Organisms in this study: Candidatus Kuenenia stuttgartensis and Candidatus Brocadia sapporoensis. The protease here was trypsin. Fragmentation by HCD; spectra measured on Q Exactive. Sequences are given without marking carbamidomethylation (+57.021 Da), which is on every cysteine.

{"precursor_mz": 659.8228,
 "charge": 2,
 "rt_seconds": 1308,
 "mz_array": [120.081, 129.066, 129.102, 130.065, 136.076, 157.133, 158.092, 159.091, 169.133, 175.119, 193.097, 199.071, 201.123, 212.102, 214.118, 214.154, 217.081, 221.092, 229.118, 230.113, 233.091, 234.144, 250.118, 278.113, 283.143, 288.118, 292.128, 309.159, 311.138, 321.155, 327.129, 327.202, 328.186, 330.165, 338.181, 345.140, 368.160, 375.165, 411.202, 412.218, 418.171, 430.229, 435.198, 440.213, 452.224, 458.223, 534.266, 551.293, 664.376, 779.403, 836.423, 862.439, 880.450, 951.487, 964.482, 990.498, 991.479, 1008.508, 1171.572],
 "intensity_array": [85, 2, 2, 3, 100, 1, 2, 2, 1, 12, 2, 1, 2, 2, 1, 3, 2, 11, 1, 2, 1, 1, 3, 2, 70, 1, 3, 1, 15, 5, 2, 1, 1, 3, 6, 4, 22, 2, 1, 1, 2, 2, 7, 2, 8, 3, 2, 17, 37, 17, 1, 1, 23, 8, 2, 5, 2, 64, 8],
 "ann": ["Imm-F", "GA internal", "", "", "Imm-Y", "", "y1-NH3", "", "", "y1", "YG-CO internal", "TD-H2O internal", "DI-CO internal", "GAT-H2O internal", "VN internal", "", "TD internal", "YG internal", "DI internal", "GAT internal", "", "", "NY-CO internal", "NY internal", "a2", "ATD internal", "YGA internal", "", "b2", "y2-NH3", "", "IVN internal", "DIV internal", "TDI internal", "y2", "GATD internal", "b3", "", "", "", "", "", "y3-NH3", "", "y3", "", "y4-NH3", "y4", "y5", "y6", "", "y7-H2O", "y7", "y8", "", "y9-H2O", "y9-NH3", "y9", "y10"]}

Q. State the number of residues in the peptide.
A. The peptide is 11 residues long.

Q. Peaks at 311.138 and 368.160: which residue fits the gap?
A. The two peaks differ by 57.022; this matches glycine (G), residue mass 57.021.

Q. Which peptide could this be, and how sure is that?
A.
1) FYGATDIVNYR [99%]

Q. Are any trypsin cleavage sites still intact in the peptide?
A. The peptide contains none.